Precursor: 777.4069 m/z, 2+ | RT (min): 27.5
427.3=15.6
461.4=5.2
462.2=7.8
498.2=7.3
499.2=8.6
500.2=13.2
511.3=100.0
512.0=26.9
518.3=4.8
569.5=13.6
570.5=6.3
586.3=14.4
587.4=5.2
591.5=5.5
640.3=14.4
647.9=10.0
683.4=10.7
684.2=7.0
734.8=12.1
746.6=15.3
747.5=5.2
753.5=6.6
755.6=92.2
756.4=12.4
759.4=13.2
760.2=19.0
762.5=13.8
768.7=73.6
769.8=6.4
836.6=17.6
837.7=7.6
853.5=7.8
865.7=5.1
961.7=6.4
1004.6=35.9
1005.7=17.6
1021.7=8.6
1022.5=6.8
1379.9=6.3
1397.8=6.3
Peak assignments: 511.3 [y10++], 768.7 [p-H2O++], 1004.6 [y10-NH3], 836.6 [y8-NH3], 1005.7 [y10-NH3 isotope], 427.3 [y8++], 586.3 [y5], 640.3 [y6-NH3], 683.4 [b8-H2O or y14++], 647.9 [y13++], 1021.7 [y10], 853.5 [y8], 837.7 [y8-NH3 isotope], 1379.9 [b15], 587.4 [y5 isotope]
Ranked matches:
- TSAGSEPAPVAPASRR: 90%
Matched intensity: 51%
Bond coverage: 5 of 15
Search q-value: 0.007
Protein match: Carboxysome shell protein (BAE27_10680, A0A1E7YL28)
Location: 637-652
Measured neutral mass: 1552.799 Da
Residues the ladder does not order: T1-A3, G4-E6, P7-A8, P9-A11, P12-R15

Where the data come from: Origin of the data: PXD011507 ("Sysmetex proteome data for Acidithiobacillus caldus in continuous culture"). The sample comes from Acidithiobacillus caldus. Sample conditions: strain: DSM 8584; genome: GCF_000175575.2; setting: axenic continuous culture, 38 °C; medium: Mackintosh basal salt medium with 5 mM potassium tetrathionate, pH 2.0. Protease for the digest: trypsin. Instrument = LTQ Orbitrap Elite; fragmentation = CID. Expect fragment mass errors of up to 0.5 m/z.